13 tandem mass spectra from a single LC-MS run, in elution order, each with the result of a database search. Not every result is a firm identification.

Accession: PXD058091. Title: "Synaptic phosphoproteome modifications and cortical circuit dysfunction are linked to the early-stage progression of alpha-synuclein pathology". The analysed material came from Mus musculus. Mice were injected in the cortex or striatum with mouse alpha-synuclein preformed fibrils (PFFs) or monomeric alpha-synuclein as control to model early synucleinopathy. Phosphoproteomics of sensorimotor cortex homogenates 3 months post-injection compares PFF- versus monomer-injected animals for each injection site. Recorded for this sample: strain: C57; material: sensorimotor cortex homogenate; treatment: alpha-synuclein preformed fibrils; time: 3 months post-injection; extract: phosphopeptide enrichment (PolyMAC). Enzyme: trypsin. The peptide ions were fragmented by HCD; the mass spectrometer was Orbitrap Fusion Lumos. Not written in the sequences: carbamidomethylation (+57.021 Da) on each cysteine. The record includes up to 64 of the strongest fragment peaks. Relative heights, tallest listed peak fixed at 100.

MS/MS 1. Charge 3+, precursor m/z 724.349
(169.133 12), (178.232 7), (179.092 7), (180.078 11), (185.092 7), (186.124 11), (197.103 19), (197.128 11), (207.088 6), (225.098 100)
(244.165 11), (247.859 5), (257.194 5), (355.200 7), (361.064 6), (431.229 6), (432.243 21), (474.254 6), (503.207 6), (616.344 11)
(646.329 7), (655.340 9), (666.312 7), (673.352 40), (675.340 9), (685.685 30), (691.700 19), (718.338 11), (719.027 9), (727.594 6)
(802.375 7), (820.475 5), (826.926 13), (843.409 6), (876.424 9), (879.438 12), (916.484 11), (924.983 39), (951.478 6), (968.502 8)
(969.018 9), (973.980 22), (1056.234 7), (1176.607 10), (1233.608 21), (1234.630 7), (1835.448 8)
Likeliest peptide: HSPVFSGKPEKHS(ph)PGSPSTK (high)
PTMs: phosphorylation on S13
Molecular formula: C92H144N27O32P
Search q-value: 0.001
Protein: Ankyrin-2 (Ank2, Q8C8R3)
Protein's organism: Mus musculus
Annotated peaks: 432.243 [y4+], 673.352 [y7+], 666.312 [y12++], 802.375 [y15++], 973.980 [y18++], 225.098 [b2+], 655.340 [y7-H2O+], 879.438 [y9-H3PO4+], 1233.608 [y12-H3PO4+], 826.926 [y16-H3PO4++], 924.983 [y18-H3PO4++], 968.502 [y19-H3PO4++], 207.088 [b2-H2O+], 1176.607 [b11-H2O+], 197.103 [a2+], 691.700 [precursor-H3PO4+++], 718.338 [precursor-H2O+++], 169.133 [internal PV-CO], 185.092 [internal SP], 186.124 [internal GK], 197.128 [internal PV], 355.200 [internal KPE], 431.229 [internal SPVF], 616.344 [internal PVFSGK]

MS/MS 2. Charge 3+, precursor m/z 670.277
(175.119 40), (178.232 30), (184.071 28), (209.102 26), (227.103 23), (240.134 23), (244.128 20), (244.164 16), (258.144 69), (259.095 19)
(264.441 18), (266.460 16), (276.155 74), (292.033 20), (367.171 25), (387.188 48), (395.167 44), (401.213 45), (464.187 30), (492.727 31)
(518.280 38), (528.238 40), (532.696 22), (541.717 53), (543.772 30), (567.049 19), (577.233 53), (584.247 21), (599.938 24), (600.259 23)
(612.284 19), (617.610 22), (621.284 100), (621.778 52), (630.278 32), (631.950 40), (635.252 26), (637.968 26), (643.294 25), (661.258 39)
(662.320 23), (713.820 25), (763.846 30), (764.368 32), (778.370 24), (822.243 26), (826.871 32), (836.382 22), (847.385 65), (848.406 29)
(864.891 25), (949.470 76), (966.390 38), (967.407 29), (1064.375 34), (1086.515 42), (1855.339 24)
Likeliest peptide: GGSGGS(ph)TDSHHGGASYIPER (moderate) / GGS(ph)GGSTDSHHGGASYIPER (very low)
Annotated peaks for the first candidate: 175.119 [y1+], 401.213 [y3+], 949.470 [y9+], 1086.515 [y10+], 543.772 [y10++], 763.846 [y14++], 826.871 [y16-H3PO4++], 967.407 [y19-H2O++], 184.071 [b3-H2O+]

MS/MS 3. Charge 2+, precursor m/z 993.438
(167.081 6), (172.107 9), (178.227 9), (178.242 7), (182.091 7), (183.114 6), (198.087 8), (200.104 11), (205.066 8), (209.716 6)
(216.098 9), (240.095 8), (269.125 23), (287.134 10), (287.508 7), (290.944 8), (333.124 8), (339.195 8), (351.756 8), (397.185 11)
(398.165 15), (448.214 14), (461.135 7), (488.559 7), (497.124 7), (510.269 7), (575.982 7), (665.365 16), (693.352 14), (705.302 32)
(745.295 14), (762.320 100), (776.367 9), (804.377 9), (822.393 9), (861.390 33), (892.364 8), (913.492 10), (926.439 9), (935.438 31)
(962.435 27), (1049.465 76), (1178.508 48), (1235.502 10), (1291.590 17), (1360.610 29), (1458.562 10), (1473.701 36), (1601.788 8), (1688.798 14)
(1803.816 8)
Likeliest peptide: QASQLS(ph)LESTVGPCGERS (very high)
PTMs: phosphorylation on S6
Molecular formula: C76H129N24O34PS
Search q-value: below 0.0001
Protein: Regulating synaptic membrane exocytosis protein 4 (Rims4, P60191)
Protein's organism: Mus musculus
Annotated peaks: 448.214 [y4+], 705.302 [y6+], 762.320 [y7+], 861.390 [y8+], 962.435 [y9+], 1049.465 [y10+], 1178.508 [y11+], 1291.590 [y12+], 200.104 [b2+], 287.134 [b3+], 745.295 [y7-NH3+], 1473.701 [y14-H3PO4+], 1688.798 [y16-H3PO4+], 182.091 [b2-H2O+], 269.125 [b3-H2O+], 397.185 [b4-H2O+], 398.165 [b4-NH3+], 510.269 [b5-H2O+], 1360.610 [b13-H2O+], 172.107 [a2+], 198.087 [internal SQ-H2O], 216.098 [internal SQ]

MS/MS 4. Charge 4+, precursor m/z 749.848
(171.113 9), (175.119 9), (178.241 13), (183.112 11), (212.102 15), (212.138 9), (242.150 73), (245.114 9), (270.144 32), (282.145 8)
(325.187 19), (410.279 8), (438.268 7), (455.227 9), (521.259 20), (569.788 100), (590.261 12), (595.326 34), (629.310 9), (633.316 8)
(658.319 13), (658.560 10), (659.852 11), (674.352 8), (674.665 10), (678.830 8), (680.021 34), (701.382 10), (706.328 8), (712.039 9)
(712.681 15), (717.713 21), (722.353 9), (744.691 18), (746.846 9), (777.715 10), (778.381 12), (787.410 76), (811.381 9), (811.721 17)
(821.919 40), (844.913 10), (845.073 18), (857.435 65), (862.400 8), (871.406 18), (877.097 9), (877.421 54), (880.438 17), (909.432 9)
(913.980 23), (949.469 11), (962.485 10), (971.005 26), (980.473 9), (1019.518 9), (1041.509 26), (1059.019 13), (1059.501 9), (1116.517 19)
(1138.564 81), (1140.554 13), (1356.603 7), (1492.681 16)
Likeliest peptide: S(ph)SLPTTVNGYHASGTPAHPPETAHMSLR (low) / SS(ph)LPTTVNGYHASGTPAHPPETAHMSLR (very low) / SSLPTT(ph)VNGYHASGTPAHPPETAHMSLR (very low) / SSLPT(ph)TVNGYHASGTPAHPPETAHMSLR (very low)
Protein: Growth arrest-specific protein 7 (Gas7, Q60780)
Protein's organism: Mus musculus
Annotated peaks for the first candidate: 175.119 [y1+], 1041.509 [y9+], 521.259 [y9++], 1138.564 [y10+], 569.788 [y10++], 722.353 [y13++], 844.913 [y16++], 880.438 [y17++], 1059.019 [y20++], 706.328 [y20+++], 877.097 [y25+++], 629.310 [y11-H2O++], 270.144 [b3-H3PO4+]

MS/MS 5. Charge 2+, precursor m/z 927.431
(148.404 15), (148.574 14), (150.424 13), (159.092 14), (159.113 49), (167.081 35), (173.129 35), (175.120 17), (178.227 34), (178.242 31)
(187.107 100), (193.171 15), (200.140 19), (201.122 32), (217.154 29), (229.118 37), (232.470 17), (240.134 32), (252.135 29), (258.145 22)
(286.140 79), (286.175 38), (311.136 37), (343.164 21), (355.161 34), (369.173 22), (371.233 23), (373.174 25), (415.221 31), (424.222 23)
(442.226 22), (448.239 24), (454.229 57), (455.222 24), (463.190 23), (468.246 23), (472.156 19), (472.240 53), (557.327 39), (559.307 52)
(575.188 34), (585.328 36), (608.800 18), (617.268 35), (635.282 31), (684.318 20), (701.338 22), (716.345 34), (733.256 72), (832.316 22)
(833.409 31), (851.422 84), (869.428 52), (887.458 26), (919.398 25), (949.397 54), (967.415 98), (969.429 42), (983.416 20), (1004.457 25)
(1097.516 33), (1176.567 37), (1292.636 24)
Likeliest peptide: SVVEGISSQPGSS(ph)PSGTVV (low) / SVVEGISSQPGS(ph)SPSGTVV (very low) / SVVEGISS(ph)QPGSSPSGTVV (very low) / SVVEGIS(ph)SQPGSSPSGTVV (very low)
Protein: Dystrophia myotonica WD repeat-containing protein (Dmwd, Q08274)
Protein's organism: Mus musculus
Annotated peaks for the first candidate: 217.154 [y2+], 559.307 [y6+], 967.415 [y10+], 187.107 [b2+], 286.175 [b3+], 415.221 [b4+], 472.240 [b5+], 585.328 [b6+], 887.458 [b9+], 949.397 [y10-H2O+], 454.229 [b5-H2O+], 869.428 [b9-H2O+], 159.113 [a2+], 557.327 [a6+], 240.134 [internal GIS-H2O], 258.145 [internal GIS], 286.140 [internal VEG], 343.164 [internal PSGT], 442.226 [internal PSGTV]

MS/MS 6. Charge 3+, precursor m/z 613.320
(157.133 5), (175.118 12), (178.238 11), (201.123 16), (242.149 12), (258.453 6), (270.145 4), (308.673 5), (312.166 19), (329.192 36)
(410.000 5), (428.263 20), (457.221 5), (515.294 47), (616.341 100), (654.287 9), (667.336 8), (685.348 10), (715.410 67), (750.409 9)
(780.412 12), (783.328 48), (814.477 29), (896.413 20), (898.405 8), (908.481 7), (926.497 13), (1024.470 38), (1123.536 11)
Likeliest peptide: KTSS(ph)GLELQVVTSVPGR (low) / KTS(ph)SGLELQVVTSVPGR (very low) / KT(ph)SSGLELQVVTSVPGR (very low)
Protein: Glutathione reductase, mitochondrial (Gsr, P47791)
Protein's organism: Mus musculus
Annotated peaks for the first candidate: 175.118 [y1+], 329.192 [y3+], 428.263 [y4+], 515.294 [y5+], 616.341 [y6+], 308.673 [y6++], 715.410 [y7+], 814.477 [y8+], 654.287 [b6+], 783.328 [b7+], 896.413 [b8+], 1024.470 [b9+], 1123.536 [b10+], 312.166 [y3-NH3+], 685.348 [b7-H3PO4+], 926.497 [b9-H3PO4+], 201.123 [internal VT], 242.149 [internal LQ]

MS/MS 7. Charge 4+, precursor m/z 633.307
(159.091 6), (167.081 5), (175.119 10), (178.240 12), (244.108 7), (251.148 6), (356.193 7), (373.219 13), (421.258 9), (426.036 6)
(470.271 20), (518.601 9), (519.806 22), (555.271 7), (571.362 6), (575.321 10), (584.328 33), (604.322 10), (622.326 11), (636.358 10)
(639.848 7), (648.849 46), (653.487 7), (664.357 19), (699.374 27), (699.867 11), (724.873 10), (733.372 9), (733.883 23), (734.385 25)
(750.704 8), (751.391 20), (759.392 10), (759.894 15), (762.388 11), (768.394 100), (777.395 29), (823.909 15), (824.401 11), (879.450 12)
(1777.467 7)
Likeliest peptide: GLLHGWSQSS(ph)TEEVPRDVVPTR (high)
PTMs: phosphorylation on S10
Molecular formula: C106H169N32O38P
Protein: Sorbin and SH3 domain-containing protein 2 (Sorbs2, Q3UTJ2)
Protein's organism: Mus musculus
Annotated peaks: 175.119 [y1+], 373.219 [y3+], 571.362 [y5+], 470.271 [y8++], 519.806 [y9++], 584.328 [y10++], 648.849 [y11++], 699.374 [y12++], 421.258 [b4+], 664.357 [b6+], 751.391 [b7+], 879.450 [b8+], 356.193 [y3-NH3+], 575.321 [y10-H2O++], 639.848 [y11-H2O++], 733.883 [y13-H3PO4++], 777.395 [y14-H3PO4++], 733.372 [b7-H2O+], 636.358 [a6+], 244.108 [internal GW], 159.091 [imm(W)], 734.385 [y13-H3PO4++ iso1]

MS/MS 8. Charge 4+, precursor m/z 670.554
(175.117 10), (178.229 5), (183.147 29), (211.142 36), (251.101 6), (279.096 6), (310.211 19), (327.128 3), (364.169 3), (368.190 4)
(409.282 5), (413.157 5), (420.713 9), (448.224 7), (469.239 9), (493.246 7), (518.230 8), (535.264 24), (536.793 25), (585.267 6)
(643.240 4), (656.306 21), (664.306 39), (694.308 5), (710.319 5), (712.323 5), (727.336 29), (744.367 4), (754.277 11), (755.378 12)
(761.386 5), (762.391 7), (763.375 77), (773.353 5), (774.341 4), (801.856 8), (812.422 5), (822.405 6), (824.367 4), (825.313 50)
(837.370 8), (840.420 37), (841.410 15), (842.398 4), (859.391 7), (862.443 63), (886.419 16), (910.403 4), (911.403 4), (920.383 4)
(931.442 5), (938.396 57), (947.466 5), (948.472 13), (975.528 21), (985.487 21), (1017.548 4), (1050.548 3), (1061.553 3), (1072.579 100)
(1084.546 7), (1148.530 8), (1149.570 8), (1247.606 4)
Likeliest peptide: EKQPDNFFAGGEDCVVMVAHESGR (high)
PTMs: only the fixed ones
Molecular formula: C113H171N33O39S2
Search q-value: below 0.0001
Protein: Neurocan core protein (Ncan, P55066)
Protein's organism: Mus musculus
Annotated peaks: 175.117 [y1+], 585.267 [y5+], 656.306 [y6+], 755.378 [y7+], 886.419 [y8+], 985.487 [y9+], 493.246 [y9++], 1084.546 [y10+], 801.856 [y15++], 837.370 [y16++], 712.323 [b6+], 859.391 [b7+], 368.190 [b3-H2O+], 694.308 [b6-H2O+]

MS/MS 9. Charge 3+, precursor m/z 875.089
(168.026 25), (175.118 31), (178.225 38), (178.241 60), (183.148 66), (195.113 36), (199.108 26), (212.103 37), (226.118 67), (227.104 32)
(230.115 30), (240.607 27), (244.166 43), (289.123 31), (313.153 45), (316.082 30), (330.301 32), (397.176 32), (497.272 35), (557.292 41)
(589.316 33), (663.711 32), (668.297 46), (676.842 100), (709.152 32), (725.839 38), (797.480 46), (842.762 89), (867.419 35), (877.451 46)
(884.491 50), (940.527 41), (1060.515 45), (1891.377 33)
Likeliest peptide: LVRPLSMSHS(ph)FDLSDVTTPESPK (moderate) / LVRPLSMS(ph)HSFDLSDVTTPESPK (very low)
Protein: Protein spire homolog 1 (Spire1, Q52KF3)
Protein's organism: Mus musculus
Annotated peaks for the first candidate: 244.166 [y2+], 557.292 [y5+], 1060.515 [y10+], 797.480 [b7+], 884.491 [b8+], 725.839 [b12++], 676.842 [b12-H3PO4++]

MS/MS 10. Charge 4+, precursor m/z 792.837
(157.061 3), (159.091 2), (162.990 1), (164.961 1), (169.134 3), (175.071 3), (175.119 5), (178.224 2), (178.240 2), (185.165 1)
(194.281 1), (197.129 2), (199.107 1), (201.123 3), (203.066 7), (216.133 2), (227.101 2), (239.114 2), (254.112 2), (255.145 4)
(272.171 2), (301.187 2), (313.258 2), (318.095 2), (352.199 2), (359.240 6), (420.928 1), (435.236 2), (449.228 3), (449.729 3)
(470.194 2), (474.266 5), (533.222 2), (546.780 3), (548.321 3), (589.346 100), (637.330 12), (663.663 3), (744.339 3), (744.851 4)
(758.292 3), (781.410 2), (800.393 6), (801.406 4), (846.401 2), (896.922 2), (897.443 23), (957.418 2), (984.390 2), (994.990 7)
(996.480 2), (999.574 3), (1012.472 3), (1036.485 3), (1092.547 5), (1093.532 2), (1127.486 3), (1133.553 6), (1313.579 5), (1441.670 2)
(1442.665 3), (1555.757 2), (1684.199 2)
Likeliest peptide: SDDSKS(ph)SS(ph)PEPVTHLKWDDPYYDIAR (very low) / SDDSKSS(ph)S(ph)PEPVTHLKWDDPYYDIAR (very low) / SDDS(ph)KSSS(ph)PEPVTHLKWDDPYYDIAR (very low) / SDDSKS(ph)S(ph)SPEPVTHLKWDDPYYDIAR (very low)
Protein: Rho GTPase-activating protein 1 (Arhgap1, Q5FWK3)
Protein's organism: Mus musculus
Annotated peaks for the first candidate: 175.119 [y1+], 359.240 [y3+], 474.266 [y4+], 637.330 [y5+], 800.393 [y6+], 897.443 [y7+], 449.228 [y7++], 1012.472 [y8+], 1127.486 [y9+], 1313.579 [y10+], 1441.670 [y11+], 846.401 [y13++], 896.922 [y14++], 994.990 [y16++], 663.663 [y16+++], 203.066 [b2+], 318.095 [b3+], 533.222 [b5+], 175.071 [a2+], 352.199 [internal THL], 435.236 [internal PVTH], 548.321 [internal PVTHL], 159.091 [imm(W)], 449.729 [y7++ iso1], 1442.665 [y11+ iso1]

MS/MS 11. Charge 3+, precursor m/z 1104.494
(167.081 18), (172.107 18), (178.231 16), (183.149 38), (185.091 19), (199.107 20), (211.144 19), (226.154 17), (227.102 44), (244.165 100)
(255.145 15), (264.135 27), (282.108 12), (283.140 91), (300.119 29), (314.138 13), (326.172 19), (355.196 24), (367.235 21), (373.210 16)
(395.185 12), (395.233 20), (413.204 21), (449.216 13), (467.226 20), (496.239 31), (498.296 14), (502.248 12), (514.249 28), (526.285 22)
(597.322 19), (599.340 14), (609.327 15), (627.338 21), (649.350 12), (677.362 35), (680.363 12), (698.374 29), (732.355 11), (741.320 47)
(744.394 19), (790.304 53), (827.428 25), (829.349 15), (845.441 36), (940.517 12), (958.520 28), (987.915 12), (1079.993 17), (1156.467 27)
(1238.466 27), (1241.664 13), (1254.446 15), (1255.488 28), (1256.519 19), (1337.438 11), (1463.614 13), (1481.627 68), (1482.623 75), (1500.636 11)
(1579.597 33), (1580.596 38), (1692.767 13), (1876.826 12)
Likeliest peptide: TPDSLIAFIPGQPSPIPEVS(ph)EES(ph)EEEEPK (high)
PTMs: phosphorylation on S20 and phosphorylation on S23
Molecular formula: C139H217N31O58P2
Protein: 480-kDa ankyrinG (Ank3, W6PPR4)
Protein's organism: Mus musculus
Annotated peaks: 244.165 [y2+], 373.210 [y3+], 502.248 [y4+], 199.107 [b2+], 314.138 [b3+], 514.249 [b5+], 627.338 [b6+], 698.374 [b7+], 845.441 [b8+], 958.520 [b9+], 226.154 [y2-H2O+], 355.196 [y3-H2O+], 829.349 [y7-H3PO4+], 1254.446 [y10-H3PO4+], 1579.597 [y13-H3PO4+], 790.304 [y13-H3PO4++], 496.239 [b5-H2O+], 609.327 [b6-H2O+], 680.363 [b7-H2O+], 827.428 [b8-H2O+], 940.517 [b9-H2O+], 599.340 [a6+], 282.108 [internal PDS-H2O], 283.140 [internal PGQ], 300.119 [internal PDS], 326.172 [internal PEV], 413.204 [internal PDSL], 467.226 [internal PGQPS], 526.285 [internal PDSLI], 597.322 [internal PDSLIA], 1580.596 [y13-H3PO4+ iso1]

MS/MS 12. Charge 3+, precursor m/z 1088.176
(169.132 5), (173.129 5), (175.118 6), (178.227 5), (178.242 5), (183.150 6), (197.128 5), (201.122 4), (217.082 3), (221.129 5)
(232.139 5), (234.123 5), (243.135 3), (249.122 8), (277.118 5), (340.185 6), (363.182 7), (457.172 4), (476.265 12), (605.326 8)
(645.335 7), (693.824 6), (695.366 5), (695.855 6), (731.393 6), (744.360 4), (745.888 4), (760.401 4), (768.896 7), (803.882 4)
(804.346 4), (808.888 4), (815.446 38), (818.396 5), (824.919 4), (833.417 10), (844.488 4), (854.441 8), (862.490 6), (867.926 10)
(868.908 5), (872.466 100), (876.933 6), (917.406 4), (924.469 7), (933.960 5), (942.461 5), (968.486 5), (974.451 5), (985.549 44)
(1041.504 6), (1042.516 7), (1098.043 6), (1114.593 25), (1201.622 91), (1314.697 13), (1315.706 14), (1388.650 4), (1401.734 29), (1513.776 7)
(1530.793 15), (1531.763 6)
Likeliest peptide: GPPS(ph)RKGSLS(ph)IEDTFESISELGPLELMGR (low) / GPPSRKGS(ph)LS(ph)IEDTFESISELGPLELMGR (very low) / GPPS(ph)RKGS(ph)LSIEDTFESISELGPLELMGR (very low)
Protein: Synaptotagmin-12 (Syt12, Q920N7)
Protein's organism: Mus musculus
Annotated peaks for the first candidate: 175.118 [y1+], 232.139 [y2+], 363.182 [y3+], 476.265 [y4+], 815.446 [y7+], 872.466 [y8+], 985.549 [y9+], 1114.593 [y10+], 1201.622 [y11+], 1314.697 [y12+], 1401.734 [y13+], 1530.793 [y14+], 854.441 [y8-H2O+], 1513.776 [y14-NH3+], 234.123 [b3-H2O+], 862.490 [b9-H3PO4+], 942.461 [b9-H2O+], 693.824 [b13-H3PO4++], 744.360 [b14-H3PO4++], 173.129 [internal SL-CO], 201.122 [internal SL], 217.082 [internal DT], 221.129 [internal TF-CO], 243.135 [internal IE], 249.122 [internal TF], 277.118 [internal FE], 340.185 [internal PLE], 1315.706 [y12+ iso1]

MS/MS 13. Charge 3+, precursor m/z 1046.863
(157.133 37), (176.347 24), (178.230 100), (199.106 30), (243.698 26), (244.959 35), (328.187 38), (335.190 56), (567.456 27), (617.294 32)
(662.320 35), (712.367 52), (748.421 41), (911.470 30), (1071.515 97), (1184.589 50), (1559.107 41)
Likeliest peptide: LAINQGMEVDLVTGLAIEEACYAQTISTK (low)
Annotated peaks: 335.190 [y3+], 748.421 [y7+], 911.470 [y8+], 1071.515 [b10+], 1184.589 [b11+], 157.133 [a2+], 328.187 [internal VDL]